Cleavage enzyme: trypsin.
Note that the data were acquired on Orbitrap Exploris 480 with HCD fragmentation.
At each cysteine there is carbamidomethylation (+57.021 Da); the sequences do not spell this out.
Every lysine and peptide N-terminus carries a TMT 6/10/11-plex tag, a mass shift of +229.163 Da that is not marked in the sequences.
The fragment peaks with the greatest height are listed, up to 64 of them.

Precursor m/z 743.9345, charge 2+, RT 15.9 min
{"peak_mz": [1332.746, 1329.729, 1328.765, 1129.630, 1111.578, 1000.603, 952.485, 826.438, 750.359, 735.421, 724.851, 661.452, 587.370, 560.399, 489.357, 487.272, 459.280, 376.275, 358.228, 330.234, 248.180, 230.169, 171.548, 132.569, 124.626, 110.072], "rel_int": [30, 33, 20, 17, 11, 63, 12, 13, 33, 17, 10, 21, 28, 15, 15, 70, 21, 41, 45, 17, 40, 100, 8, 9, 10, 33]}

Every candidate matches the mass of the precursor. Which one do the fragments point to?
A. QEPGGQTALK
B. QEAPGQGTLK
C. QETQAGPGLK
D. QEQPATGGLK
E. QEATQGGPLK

Answer: A, QEPGGQTALK. Count of matched b and y ions: 10 for A, 7 for B, 7 for C, 7 for D and 7 for E.

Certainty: very strong, 99%
What each peak is: intact tag 230.169, b2 487.272, y8 1000.603, b1 358.228, y1 376.275, a2 459.280, y4 661.452, precursor-NH3++ 735.421, y9 1129.630, a1 330.234, y3 560.399, y2 489.357, b6 826.438, b9 1111.578